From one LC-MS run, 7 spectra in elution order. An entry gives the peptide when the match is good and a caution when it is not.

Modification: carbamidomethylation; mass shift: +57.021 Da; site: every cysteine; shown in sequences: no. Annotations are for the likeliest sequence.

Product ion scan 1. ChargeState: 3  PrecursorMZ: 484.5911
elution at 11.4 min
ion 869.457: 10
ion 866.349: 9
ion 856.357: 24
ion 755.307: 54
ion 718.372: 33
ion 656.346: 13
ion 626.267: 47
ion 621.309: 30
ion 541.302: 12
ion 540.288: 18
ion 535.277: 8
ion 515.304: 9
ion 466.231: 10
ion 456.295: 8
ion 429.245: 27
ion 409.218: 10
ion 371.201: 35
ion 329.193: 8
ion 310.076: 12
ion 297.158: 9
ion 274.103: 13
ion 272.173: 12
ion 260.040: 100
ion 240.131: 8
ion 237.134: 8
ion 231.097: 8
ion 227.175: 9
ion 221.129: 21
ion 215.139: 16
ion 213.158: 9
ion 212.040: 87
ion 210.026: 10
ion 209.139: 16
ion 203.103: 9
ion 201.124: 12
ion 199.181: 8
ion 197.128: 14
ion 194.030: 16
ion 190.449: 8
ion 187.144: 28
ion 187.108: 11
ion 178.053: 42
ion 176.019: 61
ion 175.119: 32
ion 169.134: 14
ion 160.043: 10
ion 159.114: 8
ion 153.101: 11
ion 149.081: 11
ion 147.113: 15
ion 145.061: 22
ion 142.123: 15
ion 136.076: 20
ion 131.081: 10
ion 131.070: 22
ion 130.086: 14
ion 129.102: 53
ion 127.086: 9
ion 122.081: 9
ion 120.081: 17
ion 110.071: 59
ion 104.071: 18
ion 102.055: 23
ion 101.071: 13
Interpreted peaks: no assignments
Proposed peptides: unidentified

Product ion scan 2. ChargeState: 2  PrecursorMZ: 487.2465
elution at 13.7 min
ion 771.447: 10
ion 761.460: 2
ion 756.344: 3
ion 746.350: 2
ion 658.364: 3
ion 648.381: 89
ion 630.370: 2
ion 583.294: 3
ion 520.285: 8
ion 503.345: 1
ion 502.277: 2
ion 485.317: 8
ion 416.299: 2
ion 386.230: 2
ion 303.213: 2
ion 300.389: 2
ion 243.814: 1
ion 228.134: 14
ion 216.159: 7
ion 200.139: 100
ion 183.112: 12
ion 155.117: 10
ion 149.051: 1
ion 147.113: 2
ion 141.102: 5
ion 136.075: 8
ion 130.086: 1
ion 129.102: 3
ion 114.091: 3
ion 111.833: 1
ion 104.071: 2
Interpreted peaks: no assignments
Proposed peptides: no reliable match

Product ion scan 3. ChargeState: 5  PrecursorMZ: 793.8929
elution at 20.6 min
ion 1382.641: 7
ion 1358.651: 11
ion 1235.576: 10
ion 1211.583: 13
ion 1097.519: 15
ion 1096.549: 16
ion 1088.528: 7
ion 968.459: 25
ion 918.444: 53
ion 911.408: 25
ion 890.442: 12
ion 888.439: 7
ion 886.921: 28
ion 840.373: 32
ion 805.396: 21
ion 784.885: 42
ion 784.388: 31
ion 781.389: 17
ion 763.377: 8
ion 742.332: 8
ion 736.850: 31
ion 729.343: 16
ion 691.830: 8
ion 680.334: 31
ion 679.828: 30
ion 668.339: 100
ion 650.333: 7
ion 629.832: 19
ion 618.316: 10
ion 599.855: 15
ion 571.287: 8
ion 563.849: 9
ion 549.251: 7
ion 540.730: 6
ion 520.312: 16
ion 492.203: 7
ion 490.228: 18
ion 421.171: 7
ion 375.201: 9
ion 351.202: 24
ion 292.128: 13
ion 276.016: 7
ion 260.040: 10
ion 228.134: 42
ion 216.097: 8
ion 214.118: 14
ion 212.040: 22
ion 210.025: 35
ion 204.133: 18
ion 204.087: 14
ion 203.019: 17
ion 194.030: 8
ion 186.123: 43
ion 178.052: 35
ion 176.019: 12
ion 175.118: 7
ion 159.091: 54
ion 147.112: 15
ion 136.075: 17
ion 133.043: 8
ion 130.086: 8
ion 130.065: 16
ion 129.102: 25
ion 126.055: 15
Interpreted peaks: no assignments
Proposed peptides: not identified
Seems to contain ions of: INFDKYHPGYFGK (2+, m/z 793.39): y1 (147.112) | y2 (204.133) | b2 (228.134) | y3 (351.202) | b3 (375.201) | b4 (490.228) | y5 (571.287) | y6 (668.339) | b6 (781.389) | y7 (805.396) | b7 (918.444) | y8 (968.459) | y10 (1211.583) | y11 (1358.651)

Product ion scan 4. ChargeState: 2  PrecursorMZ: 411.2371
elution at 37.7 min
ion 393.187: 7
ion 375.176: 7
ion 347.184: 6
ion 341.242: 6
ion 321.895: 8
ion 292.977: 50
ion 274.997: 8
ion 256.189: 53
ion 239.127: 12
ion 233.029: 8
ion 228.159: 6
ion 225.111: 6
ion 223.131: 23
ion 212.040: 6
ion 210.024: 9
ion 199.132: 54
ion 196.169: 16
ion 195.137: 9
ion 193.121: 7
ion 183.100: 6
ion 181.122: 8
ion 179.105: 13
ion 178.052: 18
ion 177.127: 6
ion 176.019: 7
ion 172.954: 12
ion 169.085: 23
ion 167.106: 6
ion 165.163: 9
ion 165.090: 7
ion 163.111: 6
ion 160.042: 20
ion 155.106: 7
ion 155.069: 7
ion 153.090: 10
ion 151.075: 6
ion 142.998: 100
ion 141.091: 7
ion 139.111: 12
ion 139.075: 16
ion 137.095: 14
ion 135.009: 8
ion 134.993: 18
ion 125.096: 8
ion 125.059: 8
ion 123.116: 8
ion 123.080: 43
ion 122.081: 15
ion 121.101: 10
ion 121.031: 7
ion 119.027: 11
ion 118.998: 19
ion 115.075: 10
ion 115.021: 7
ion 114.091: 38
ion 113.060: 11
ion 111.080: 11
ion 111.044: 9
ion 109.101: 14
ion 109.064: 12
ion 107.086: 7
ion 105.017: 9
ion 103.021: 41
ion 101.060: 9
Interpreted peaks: no assignments
Proposed peptides: no peptide assigned

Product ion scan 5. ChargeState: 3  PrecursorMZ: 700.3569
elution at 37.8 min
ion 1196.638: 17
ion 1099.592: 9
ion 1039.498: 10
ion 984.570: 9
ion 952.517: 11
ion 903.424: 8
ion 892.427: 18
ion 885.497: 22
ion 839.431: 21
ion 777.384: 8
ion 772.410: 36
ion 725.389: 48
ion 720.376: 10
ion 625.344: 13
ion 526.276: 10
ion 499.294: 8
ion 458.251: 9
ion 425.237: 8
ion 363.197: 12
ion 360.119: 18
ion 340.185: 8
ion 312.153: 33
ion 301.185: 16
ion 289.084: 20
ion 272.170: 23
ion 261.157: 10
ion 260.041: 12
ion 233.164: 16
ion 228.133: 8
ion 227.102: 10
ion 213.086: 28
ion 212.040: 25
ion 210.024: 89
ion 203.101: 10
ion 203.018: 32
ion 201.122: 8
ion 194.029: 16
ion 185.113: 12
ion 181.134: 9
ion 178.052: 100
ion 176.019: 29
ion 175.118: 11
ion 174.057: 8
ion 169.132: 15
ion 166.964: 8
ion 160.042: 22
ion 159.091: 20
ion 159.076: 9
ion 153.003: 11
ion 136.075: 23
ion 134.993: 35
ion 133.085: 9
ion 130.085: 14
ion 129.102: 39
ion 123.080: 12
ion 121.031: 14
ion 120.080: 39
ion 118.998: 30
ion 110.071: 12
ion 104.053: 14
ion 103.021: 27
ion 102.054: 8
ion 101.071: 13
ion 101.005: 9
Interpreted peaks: no assignments
Proposed peptides: none found

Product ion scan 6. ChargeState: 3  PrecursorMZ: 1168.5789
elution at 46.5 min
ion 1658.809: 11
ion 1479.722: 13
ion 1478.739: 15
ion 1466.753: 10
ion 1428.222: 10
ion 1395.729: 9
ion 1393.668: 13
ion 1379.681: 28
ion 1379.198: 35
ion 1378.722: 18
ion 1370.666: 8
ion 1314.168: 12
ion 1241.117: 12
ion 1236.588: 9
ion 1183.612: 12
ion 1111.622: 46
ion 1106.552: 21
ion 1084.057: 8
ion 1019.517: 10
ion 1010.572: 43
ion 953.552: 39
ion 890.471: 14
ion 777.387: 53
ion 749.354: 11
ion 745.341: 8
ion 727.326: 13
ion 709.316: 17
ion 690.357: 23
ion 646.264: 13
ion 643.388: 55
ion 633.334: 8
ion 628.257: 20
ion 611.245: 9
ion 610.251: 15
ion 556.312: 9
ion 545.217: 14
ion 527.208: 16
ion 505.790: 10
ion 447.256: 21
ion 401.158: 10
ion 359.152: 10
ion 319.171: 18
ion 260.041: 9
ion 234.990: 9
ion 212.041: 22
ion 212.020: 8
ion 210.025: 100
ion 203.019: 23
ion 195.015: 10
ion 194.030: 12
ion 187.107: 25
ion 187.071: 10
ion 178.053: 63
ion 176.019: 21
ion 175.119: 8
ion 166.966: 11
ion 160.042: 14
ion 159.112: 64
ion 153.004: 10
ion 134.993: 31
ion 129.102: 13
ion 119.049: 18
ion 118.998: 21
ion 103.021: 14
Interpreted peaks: no assignments
Proposed peptides: no reliable match
Seems to contain ions of: SVGDGETVEFDVVEGEKGAEAANVTGPGGVPVKGSR (3+, m/z 1167.57): y1 (175.119) | b2 (187.107) | y3 (319.171) | b6 (545.217) | y6 (643.388) | b7 (646.264) | b8 (745.341) | y10 (953.552) | y11 (1010.572) | y12 (1111.622)

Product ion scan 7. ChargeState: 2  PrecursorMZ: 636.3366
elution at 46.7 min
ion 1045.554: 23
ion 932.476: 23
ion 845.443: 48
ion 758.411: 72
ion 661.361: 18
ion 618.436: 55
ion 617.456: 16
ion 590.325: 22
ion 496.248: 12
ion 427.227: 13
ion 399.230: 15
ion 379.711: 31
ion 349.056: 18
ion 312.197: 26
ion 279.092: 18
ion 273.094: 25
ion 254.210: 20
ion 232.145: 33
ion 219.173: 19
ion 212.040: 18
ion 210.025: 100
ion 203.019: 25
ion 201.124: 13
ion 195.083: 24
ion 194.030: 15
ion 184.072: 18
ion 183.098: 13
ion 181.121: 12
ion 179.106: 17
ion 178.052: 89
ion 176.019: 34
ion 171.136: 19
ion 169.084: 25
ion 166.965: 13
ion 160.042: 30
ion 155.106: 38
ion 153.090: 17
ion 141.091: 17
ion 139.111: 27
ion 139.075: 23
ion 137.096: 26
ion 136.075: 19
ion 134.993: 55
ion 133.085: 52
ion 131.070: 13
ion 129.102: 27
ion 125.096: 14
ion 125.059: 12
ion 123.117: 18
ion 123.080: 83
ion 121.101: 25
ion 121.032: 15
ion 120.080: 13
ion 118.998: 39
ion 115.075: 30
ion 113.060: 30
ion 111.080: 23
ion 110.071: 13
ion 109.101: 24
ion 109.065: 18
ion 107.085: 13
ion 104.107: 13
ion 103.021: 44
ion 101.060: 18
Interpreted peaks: no assignments
Proposed peptides: no confident match

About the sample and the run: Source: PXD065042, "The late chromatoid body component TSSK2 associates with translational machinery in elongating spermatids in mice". Species of origin: Mus musculus. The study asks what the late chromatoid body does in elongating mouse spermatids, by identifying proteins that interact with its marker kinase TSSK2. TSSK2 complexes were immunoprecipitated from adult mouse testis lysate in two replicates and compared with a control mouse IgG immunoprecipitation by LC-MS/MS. Conditions of this sample: strain: C57BL/6; material: testis lysate; treatment: anti-TSSK2 immunoprecipitation; extract: co-immunoprecipitation on Protein G beads. The protease here was trypsin. MS instrument: Q Exactive HF | fragmentation: HCD.